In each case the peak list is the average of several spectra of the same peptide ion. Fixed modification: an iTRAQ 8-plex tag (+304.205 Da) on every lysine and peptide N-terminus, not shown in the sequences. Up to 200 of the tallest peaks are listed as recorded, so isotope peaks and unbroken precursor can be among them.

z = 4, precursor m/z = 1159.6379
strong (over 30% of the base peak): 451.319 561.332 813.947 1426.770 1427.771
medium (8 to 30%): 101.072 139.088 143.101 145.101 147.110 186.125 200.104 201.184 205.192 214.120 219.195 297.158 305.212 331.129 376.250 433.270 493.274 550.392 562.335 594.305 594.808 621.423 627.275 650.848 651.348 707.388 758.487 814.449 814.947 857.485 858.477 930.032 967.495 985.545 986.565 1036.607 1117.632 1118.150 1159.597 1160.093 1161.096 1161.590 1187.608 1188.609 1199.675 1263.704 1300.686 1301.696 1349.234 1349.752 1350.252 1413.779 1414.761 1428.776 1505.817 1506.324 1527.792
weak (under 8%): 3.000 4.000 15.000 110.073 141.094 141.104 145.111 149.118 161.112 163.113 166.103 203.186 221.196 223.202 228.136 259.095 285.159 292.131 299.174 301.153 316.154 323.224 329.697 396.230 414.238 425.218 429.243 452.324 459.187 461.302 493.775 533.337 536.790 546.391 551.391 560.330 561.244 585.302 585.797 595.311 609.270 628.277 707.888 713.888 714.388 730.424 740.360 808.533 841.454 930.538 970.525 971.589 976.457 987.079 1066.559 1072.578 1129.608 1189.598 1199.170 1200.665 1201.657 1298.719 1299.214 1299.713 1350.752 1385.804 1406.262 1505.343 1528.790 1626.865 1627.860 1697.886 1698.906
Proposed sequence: AGQPAQQSDLINVAQLTAQYYVLKPEAGNAEHAVK
Est. probability: 0.99
Lower-ranked matches: none in contention
Mods: only the fixed ones | Bonds covered: 25 of 34 | Organism: Escherichia coli | Order not fixed by the main ion series: P4-Q6, Q15-L16, A18-Q19, Y21-V22, P25-A27, N29-E31
Fragment annotation: 451.319 y1 +K, 550.392 y2 +V, 621.423 y3 +A, 758.487 y4 +H, 536.790 y7^2 +NAE, 1129.608 y8 +G, 1426.770 y11 +PEA, 713.888 y11^2, 930.032 y12^2 +K, 986.565 y13^2 +L, 1117.632 y15^2 +YV, 1199.170 y16^2 +Y, 1298.719 y18^2 +AQ, 1349.234 y19^2 +T, 1505.343 y22^2 +AQL, 376.250 b1 +A, 433.270 b2 +G, 561.332 b3 +Q, 857.485 b6 +PAQ, 985.545 b7 +Q, 1072.578 b8 +S, 1187.608 b9 +D, 1300.686 b10 +L, 1413.779 b11 +I, 1527.792 b12 +N, 1626.865 b13 +V, 1697.886 b14 +A, 967.495 b7-18, 533.337 a3, 1159.597 a9, 186.125 int NV-28, 200.104 int AQ, 214.120 int NV, 228.136 int IN, 285.159 int NVA, 292.131 int QY, 297.158 int QPA, 299.174 int VAQ, 301.153 int TAQ, 316.154 int SDL, 331.129 int QSD, 414.238 int AQLT, 425.218 int QPAQ, 459.187 int QQSD, 546.391 int LK, 627.275 int PAQQSD, 808.533 int YVLK, 101.072 imm(Q), 110.073 imm(H), 305.212 intact tag, 452.324 y1 M+1, 551.391 y2 M+1, 562.335 b3 M+1, 628.277 int PAQQSD M+1, 714.388 y11^2 M+1, 858.477 b6 M+1, 930.538 y12^2 M+1, 987.079 y13^2 M+1, 1118.150 y15^2 M+1, 1188.609 b9 M+1, 1189.598 b9 M+2, 1199.675 y16^2 M+1, 1299.214 y18^2 M+1, 1299.713 y18^2 M+2, 1301.696 b10 M+1, 1349.752 y19^2 M+1, 1350.252 y19^2 M+2, 1350.752 y19^2 M+3, 1414.761 b11 M+1, 1427.771 y11 M+1, 1428.776 y11 M+2, 1528.790 b12 M+1, 1627.860 b13 M+1, 1698.906 b14 M+1

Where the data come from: The origin of the sample is Escherichia coli. Fragmentation was done with HCD.